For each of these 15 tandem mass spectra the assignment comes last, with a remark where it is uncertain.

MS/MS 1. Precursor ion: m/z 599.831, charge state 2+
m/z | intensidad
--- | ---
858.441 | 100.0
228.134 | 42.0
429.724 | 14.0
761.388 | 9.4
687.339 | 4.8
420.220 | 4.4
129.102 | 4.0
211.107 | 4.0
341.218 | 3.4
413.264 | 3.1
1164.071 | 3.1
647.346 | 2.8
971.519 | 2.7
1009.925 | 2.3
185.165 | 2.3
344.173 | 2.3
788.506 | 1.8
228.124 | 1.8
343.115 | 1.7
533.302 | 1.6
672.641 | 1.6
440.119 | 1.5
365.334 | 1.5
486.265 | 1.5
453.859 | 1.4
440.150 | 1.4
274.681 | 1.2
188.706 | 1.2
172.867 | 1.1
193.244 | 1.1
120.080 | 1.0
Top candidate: LNIPNNIASSR
Certainty: 99%
Matched peaks: {"y8": 858.44, "b2": 228.13, "y8^2": 429.72, "y7": 761.39, "y4": 420.22, "b2-NH3": 211.11, "b3": 341.22, "y6": 647.35, "y9": 971.52, "y5": 533.30, "y9^2": 486.27}

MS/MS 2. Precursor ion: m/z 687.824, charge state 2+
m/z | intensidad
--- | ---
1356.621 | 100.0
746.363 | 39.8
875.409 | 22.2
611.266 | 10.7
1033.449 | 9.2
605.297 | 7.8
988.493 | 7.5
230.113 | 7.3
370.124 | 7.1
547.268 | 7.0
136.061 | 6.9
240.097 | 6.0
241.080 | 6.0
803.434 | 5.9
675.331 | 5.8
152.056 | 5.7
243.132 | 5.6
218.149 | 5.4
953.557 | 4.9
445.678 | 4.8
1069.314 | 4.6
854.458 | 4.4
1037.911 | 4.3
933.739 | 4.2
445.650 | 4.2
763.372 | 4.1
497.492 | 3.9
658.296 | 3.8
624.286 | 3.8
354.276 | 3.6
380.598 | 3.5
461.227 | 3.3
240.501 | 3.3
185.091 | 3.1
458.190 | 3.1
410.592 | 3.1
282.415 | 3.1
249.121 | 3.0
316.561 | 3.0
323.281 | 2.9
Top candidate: QEELEAQAEEAK
Certainty: 99%
Matched peaks: {"y7": 746.36, "y8": 875.41, "b5-H2O": 611.27, "y9": 988.49, "a2": 230.11, "b3-NH3": 370.12, "y5": 547.27, "b2-H2O": 240.10, "b2-NH3": 241.08, "y6": 675.33, "y2": 218.15, "y6-NH3": 658.30, "internal-QAEE": 458.19}

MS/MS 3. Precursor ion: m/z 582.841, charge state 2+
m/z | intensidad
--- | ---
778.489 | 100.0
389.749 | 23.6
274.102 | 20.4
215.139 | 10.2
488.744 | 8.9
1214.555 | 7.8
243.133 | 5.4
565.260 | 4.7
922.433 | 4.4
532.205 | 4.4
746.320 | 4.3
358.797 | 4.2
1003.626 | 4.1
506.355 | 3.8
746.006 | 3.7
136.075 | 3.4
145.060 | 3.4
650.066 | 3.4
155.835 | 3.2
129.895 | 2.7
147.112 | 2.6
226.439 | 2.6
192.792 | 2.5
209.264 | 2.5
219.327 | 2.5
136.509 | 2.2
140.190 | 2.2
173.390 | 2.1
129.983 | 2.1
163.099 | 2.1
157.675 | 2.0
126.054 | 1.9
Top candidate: SGEIPIRPPAK
Certainty: 90%
Matched peaks: {"y7": 778.49, "y7^2": 389.75, "b3": 274.10, "internal-EI-CO": 215.14, "internal-EI": 243.13, "b2": 145.06, "y1": 147.11}

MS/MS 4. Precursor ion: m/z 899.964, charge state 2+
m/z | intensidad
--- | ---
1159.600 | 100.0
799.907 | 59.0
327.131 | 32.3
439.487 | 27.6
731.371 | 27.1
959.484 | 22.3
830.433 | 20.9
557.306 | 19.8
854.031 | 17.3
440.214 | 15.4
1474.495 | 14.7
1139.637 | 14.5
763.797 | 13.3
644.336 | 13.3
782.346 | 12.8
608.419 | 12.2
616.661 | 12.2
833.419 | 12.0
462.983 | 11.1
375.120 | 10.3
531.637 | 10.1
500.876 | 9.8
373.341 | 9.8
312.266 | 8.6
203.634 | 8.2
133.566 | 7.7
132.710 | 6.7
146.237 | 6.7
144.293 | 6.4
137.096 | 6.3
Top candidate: SIPDNISLEVSSPGVER
Certainty: 90%
Matched peaks: {"y11": 1159.60, "y15^2": 799.91, "internal-PDN": 327.13, "y7": 731.37, "y9": 959.48, "y8": 830.43, "y5": 557.31, "internal-IPDN": 440.21, "y6": 644.34}

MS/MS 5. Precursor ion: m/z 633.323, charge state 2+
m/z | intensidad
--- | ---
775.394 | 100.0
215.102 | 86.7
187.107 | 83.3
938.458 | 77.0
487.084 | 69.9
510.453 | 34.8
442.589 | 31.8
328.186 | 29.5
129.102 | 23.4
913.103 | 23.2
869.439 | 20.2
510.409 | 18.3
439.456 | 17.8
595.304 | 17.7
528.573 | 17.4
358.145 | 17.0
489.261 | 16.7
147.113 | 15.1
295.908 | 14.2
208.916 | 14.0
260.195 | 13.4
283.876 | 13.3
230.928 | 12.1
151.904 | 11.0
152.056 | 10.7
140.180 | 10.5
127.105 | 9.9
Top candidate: DVLYASQGIDGK
Certainty: 90%
Matched peaks: {"y8": 775.39, "b2": 215.10, "a2": 187.11, "y9": 938.46, "b3": 328.19, "y1-H2O": 129.10, "y5": 489.26, "y1": 147.11}

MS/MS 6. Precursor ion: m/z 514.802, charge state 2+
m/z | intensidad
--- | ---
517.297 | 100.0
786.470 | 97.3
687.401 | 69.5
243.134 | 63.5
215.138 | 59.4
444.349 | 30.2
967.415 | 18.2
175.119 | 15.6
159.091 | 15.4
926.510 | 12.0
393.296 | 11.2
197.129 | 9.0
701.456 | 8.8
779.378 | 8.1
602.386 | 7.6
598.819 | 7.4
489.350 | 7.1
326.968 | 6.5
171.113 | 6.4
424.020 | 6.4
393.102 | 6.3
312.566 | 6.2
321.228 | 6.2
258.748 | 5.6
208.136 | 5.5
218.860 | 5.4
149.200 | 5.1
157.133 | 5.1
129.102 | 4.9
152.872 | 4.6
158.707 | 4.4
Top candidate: LEVGIPSSVK
Certainty: 90%
Matched peaks: {"y5": 517.30, "y8": 786.47, "y7": 687.40, "b2": 243.13, "a2": 215.14, "internal-GI": 171.11, "y1-H2O": 129.10}

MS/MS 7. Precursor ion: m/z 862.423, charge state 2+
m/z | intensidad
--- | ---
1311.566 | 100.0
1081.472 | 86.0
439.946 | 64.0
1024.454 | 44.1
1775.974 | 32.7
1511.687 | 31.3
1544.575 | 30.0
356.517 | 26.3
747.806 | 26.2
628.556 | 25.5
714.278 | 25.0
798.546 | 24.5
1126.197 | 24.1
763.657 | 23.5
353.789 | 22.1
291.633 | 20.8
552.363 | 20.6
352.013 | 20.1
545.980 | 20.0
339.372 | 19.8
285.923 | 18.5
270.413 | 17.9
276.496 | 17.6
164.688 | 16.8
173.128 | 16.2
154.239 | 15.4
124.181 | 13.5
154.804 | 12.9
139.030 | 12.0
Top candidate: VISLTEGEEGYEEIR
Certainty: 90%
Matched peaks: {"y11": 1311.57, "y9": 1081.47, "y8": 1024.45, "y13": 1511.69}

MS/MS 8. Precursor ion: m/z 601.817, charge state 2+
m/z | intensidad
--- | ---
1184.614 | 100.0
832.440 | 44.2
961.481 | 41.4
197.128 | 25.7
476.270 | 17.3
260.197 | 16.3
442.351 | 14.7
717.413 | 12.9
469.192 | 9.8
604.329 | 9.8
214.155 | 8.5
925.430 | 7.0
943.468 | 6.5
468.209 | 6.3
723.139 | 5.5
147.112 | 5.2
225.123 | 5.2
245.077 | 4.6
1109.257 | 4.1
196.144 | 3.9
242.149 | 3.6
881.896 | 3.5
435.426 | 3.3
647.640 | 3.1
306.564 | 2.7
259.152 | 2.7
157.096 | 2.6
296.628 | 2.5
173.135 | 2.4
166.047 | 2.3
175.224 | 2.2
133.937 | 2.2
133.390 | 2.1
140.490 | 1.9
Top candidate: QLEDLQSELK
Certainty: 99%
Matched peaks: {"y7": 832.44, "y8": 961.48, "y4": 476.27, "y2": 260.20, "y6": 717.41, "b4-NH3": 469.19, "y5": 604.33, "a2": 214.16, "b8-H2O": 925.43, "y8-H2O": 943.47, "b4-H2O": 468.21, "y1": 147.11, "b2-NH3": 225.12, "internal-ED": 245.08, "b2": 242.15}

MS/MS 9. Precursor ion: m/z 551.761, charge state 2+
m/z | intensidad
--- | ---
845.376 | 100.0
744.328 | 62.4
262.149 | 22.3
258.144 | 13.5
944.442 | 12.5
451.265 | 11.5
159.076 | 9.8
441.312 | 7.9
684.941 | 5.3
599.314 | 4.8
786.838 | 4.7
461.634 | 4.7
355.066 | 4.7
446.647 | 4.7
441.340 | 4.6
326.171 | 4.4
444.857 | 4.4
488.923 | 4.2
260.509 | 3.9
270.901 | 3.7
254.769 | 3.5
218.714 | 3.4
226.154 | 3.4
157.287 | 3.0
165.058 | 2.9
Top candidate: SAVTGYFDSR
Certainty: 90%
Matched peaks: {"y7": 845.38, "y6": 744.33, "y2": 262.15, "b3": 258.14, "y8": 944.44, "b2": 159.08}

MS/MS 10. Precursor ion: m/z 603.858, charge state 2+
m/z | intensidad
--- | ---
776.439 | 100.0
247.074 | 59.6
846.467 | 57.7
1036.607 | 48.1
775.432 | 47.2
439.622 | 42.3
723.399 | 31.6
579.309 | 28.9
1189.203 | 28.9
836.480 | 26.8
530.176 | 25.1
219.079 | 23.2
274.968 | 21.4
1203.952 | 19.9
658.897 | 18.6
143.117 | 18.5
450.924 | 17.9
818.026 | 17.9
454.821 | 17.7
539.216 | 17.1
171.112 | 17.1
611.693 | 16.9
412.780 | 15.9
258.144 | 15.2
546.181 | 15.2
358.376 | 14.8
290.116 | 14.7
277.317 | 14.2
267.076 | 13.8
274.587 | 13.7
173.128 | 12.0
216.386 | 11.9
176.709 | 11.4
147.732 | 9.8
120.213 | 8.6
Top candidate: AVSLLYNLVSK
Certainty: 90%
Matched peaks: {"y9": 1036.61, "y6": 723.40, "y7": 836.48, "a2": 143.12, "b2": 171.11, "b3": 258.14}

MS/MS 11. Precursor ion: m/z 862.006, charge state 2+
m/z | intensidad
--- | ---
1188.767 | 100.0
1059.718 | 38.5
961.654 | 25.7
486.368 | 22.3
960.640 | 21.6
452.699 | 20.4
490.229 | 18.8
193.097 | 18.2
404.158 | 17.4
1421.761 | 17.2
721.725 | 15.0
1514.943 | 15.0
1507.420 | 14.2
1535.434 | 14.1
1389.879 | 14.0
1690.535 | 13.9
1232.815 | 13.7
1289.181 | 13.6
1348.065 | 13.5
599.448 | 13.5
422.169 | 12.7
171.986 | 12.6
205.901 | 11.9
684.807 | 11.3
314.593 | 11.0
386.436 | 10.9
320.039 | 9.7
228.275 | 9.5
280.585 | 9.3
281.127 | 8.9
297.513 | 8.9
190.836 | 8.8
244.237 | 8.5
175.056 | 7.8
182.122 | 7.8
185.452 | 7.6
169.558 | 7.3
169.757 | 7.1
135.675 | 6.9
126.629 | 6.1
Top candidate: GYNSLEVFTILLLLK
Certainty: 90%
Matched peaks: {"y10": 1188.77, "y9": 1059.72, "y4": 486.37, "y8": 960.64, "a2": 193.10, "b4-H2O": 404.16, "y5": 599.45, "b4": 422.17}

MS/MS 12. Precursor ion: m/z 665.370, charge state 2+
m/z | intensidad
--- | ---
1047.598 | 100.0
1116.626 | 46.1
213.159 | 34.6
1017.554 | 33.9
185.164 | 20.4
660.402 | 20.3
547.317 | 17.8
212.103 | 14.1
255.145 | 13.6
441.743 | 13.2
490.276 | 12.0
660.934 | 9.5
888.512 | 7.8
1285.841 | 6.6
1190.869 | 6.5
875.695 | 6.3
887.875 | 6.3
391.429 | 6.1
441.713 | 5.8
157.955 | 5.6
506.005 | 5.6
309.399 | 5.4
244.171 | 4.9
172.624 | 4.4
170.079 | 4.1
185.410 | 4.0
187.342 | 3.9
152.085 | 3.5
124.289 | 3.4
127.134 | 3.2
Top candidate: GGPAPFLLSPAFR
Certainty: 90%
Matched peaks: {"y9": 1047.60, "b3": 212.10, "y4": 490.28}

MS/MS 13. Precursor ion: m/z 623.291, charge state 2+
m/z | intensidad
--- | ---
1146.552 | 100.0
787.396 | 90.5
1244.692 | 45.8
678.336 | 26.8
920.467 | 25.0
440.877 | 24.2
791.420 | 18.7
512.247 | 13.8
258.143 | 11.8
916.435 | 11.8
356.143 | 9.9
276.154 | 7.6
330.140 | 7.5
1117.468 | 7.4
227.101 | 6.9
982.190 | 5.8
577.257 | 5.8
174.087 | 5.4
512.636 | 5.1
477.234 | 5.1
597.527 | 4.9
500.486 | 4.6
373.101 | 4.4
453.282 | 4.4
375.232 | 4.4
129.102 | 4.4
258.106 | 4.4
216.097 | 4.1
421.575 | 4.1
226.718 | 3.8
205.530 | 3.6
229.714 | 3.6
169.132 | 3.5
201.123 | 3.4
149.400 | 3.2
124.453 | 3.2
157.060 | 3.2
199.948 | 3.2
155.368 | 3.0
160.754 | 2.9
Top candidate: NSQEPLWDEK
Certainty: 90%
Matched peaks: {"y6": 787.40, "internal-PLWD": 512.25, "y2-H2O": 258.14, "y7": 916.44, "y2": 276.15, "b3": 330.14, "y4": 577.26, "a2": 174.09, "y1-H2O": 129.10}

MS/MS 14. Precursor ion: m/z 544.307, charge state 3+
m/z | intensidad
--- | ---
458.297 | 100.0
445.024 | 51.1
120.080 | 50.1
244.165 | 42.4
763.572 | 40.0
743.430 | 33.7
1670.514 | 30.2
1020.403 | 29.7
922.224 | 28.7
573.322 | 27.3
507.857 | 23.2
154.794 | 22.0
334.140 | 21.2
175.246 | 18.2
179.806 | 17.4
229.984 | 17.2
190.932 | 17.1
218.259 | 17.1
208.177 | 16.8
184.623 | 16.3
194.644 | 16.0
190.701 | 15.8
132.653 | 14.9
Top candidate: LGTDQLFIAVDPLTK
Certainty: 60%
Other contenders: something else 40%
Matched peaks: {"y4": 458.30, "imm F": 120.08, "a3": 244.17, "y7": 743.43, "y5": 573.32}

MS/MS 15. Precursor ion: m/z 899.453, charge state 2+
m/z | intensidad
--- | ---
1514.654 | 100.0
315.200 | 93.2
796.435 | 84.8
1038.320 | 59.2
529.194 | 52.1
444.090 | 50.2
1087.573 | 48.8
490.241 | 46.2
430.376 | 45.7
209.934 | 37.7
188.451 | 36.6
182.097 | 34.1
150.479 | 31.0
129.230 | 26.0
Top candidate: SQTTEEVVQGPGNGVPAK
Certainty: 60%
Other contenders: something else 40%
Matched peaks: {"y3": 315.20, "y9": 796.44}

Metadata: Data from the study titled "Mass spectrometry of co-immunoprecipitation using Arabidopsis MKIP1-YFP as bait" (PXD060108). Source species: Arabidopsis thaliana. For digestion, trypsin was used. Acquisition instrument: Q Exactive. Peaks come from MaxQuant's processed lists, in which most multiply charged fragments are given as 1+.